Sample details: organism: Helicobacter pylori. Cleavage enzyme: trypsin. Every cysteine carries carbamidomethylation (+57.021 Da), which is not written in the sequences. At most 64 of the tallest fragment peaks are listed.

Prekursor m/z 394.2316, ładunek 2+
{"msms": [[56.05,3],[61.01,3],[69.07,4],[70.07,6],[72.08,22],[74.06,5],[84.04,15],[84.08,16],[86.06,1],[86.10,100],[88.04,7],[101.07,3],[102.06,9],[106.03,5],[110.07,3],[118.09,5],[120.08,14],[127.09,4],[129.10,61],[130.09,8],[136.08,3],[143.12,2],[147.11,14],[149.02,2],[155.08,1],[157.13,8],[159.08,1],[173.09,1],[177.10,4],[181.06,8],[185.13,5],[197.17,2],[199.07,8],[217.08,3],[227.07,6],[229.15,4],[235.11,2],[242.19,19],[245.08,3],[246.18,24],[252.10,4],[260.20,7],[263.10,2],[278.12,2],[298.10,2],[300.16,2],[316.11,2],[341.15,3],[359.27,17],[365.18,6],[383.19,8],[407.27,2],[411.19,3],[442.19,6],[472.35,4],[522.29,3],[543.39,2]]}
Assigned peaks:
y1 +V: 118.09
y2 +K: 246.18
y3 +L: 359.27
y4 +I: 472.35
y5 +A: 543.39
b2 +ED: 245.08
b3 +A: 316.11
y2-NH3: 229.15
b2-H2O: 227.07
b3-H2O: 298.10
b4-H2O: 411.19
a1: 102.06
a2: 217.08
int. AI-CO: 157.13
int. AI: 185.13
int. LK: 242.19
int. DAI: 300.16
Imm-V: 72.08
Imm-E-H2O: 84.04
Imm-K-NH3: 84.08
Imm-L/I: 86.10
Imm-D: 88.04
Possible identities:
  EDAILKV, 98%
Formula: C35H62N8O12 | Bond coverage: 5 of 6 | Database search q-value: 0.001 | Protein: Ribosome-recycling factor (frr, P56398) | Position in protein: 179-185 | Organism: Helicobacter pylori | Residues whose order the peaks leave open: E1-D2